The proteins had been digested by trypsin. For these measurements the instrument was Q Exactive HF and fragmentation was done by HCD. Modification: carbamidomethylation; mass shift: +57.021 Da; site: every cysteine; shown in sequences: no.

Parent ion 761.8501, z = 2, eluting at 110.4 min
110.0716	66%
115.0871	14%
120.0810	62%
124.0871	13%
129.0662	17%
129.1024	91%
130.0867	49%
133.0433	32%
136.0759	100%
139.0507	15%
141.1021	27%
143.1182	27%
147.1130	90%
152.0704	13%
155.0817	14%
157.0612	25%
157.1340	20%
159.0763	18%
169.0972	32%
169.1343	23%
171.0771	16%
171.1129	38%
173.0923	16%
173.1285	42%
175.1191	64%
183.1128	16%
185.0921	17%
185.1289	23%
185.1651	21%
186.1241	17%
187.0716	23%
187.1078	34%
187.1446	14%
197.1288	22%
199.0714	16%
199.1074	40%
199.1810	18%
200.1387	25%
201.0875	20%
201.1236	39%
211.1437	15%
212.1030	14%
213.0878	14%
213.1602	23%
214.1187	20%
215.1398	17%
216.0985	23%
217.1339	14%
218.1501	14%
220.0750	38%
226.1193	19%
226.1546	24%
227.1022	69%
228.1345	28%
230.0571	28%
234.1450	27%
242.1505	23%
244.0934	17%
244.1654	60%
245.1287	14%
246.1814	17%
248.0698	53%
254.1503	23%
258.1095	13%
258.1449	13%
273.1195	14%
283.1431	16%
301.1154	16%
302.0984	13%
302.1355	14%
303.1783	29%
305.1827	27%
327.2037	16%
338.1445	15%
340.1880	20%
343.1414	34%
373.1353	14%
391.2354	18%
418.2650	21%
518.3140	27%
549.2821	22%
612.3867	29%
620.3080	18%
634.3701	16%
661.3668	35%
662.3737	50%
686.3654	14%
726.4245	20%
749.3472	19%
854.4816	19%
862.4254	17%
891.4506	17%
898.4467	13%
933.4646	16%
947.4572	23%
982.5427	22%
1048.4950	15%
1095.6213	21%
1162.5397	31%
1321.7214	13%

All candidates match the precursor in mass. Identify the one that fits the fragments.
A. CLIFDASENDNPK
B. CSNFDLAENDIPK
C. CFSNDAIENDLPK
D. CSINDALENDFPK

Candidate D, CSINDALENDFPK.

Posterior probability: 0.99
Matched peaks:
imm F	120.0810
y1-H2O+	129.1024
y1-NH3+	130.0867
a1+	133.0433
y1+	147.1130
a2+	220.0750
y2-H2O+	226.1546
b2-H2O+	230.0571
y2+	244.1654
b2+	248.0698
internal NDA	301.1154
b3-H2O+	343.1414
y3+	391.2354
y5+	620.3080
y6+	749.3472
y7+	862.4254
y8+	933.4646
y9+	1048.4950
y10+	1162.5397